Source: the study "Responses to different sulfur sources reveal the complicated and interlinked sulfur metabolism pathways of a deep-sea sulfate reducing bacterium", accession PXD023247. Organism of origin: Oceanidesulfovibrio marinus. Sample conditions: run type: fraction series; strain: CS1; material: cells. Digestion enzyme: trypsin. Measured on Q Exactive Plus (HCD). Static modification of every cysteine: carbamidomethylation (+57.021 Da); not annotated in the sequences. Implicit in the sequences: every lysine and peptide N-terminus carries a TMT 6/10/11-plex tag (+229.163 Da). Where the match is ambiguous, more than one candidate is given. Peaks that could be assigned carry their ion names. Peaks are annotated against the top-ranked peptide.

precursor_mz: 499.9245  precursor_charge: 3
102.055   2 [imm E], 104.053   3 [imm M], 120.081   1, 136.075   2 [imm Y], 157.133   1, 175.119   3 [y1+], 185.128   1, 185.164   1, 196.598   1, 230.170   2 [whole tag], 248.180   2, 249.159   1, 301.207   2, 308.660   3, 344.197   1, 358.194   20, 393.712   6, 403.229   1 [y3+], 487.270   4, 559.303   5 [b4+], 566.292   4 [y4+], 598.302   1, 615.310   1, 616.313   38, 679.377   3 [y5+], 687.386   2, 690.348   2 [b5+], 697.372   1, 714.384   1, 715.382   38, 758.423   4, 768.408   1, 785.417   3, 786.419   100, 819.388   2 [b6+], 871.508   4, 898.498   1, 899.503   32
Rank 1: GTGNMEIYLDR - good
Mods: only the fixed ones
Molecular formula: C61[13C]4H105N16[15N]O21S
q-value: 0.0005
Protein's organism: Oceanidesulfovibrio marinus